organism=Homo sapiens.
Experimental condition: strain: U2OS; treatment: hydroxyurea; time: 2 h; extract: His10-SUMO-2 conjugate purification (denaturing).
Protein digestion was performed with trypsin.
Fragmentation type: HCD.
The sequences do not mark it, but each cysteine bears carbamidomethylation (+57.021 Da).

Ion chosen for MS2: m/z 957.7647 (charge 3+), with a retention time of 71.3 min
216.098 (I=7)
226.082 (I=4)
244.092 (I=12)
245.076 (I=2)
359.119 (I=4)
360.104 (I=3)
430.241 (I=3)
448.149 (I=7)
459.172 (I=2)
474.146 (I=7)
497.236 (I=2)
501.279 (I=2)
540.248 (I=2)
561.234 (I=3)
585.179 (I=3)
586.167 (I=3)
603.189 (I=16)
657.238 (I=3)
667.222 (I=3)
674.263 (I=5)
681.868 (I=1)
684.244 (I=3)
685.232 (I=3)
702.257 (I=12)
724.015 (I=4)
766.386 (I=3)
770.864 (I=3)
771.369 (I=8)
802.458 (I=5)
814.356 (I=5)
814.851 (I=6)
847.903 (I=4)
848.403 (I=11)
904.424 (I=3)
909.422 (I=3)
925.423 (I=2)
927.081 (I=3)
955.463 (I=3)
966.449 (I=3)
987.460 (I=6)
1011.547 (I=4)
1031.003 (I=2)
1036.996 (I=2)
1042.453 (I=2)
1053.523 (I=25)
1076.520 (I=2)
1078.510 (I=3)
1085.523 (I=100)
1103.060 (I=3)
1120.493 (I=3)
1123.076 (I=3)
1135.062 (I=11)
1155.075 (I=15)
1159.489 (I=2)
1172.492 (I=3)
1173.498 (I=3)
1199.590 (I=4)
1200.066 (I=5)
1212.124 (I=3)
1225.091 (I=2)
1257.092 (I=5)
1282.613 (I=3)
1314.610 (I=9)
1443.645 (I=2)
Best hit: NEDDEVPVGVEM[+15.9949]AENTDNPLRCPVR
Confidence in the match: highly likely, 90%
Close rivals: -
Chemical formula: C116H187N35O46S2 | Theoretical neutral mass: 2870.2811 Da | Mass error: -3.1 ppm | Cleavages seen: 9 of 24 | Protein: Zinc finger MYM-type protein 4 (ZMYM4, Q5VZL5) | Residues: 1447-1471 | Measured neutral mass: 2870.272 Da | Order taken from the database: N1-E2, G9-V10, E11-D17, N18-R25
Interpreted peaks:
216.098	a2
226.082	b2-18
244.092	b2
245.076	int(ED)
359.119	b3
360.104	int(EDD)
459.172	int(DDEV)
474.146	b4
585.179	b5-18
586.167	b5-17
603.189	b5
674.263	a6
684.244	b6-18
685.232	b6-17
702.257	b6
909.422	y15^2+
955.463	y17-64^2+
987.460	y17^2+
1011.547	y8
1036.996	y18^2+
1053.523	y19-64^2+
1076.520	y19-18^2+
1085.523	y19^2+
1103.060	y20-64^2+
1135.062	y20^2+
1225.091	y22-64^2+
1257.092	y22^2+
1282.613	y23-64^2+
1314.610	y23^2+